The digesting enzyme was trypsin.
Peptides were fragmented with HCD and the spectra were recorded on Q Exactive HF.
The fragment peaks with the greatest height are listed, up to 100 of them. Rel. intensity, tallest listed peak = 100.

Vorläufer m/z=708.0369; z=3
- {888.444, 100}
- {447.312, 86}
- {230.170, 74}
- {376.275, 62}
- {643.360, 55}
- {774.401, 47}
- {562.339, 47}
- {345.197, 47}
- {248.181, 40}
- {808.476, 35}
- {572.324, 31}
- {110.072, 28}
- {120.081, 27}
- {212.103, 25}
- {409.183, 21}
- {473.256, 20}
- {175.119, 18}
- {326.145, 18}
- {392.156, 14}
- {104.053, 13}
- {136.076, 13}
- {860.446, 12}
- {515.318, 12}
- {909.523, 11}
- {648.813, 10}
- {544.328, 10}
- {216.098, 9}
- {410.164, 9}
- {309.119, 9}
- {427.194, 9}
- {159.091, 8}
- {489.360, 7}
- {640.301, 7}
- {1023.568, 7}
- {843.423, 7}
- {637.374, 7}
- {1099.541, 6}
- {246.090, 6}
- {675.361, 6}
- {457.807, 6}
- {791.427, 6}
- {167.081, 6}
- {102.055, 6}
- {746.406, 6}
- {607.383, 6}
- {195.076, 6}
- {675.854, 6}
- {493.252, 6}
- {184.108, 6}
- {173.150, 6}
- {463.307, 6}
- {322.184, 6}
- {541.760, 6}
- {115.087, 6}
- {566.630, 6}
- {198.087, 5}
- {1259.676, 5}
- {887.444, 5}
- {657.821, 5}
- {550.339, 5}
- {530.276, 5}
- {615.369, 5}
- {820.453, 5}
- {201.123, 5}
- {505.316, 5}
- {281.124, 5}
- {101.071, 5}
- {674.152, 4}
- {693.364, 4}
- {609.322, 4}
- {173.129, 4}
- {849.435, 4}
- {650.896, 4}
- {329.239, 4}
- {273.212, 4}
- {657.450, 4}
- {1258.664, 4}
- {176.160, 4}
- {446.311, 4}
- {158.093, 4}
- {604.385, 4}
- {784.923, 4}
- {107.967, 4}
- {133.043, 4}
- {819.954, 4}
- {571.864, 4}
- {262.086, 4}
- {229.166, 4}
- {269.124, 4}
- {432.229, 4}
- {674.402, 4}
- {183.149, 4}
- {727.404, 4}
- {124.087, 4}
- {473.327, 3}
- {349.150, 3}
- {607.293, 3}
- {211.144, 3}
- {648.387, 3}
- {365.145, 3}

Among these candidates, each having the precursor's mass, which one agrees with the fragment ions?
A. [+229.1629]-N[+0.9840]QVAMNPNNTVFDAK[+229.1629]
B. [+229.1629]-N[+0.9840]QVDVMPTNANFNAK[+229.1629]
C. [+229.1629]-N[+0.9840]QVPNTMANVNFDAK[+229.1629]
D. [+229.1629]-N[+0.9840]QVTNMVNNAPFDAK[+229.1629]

It is A, [+229.1629]-N[+0.9840]QVAMNPNNTVFDAK[+229.1629].

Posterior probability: 99%
Interpreted peaks:
ion	m/z
imm. Q	101.071
imm. M	104.053
imm. F	120.081
int TV-CO	173.129
int NP-CO	184.108
int NT-H2O	198.087
int TV	201.123
int NP	212.103
int NT	216.098
tag ion	230.170
int MN	246.090
int NPN	326.145
b1	345.197
y1	376.275
int PNNT	427.194
y2	447.312
b2	473.256
a3	544.328
y3	562.339
b3	572.324
y9-NH3²⁺	609.322
a4	615.369
b4	643.360
a5	746.406
b5	774.401
y5	808.476
a6	860.446
b6	888.444
y6	909.523
y7	1023.568
b8	1099.541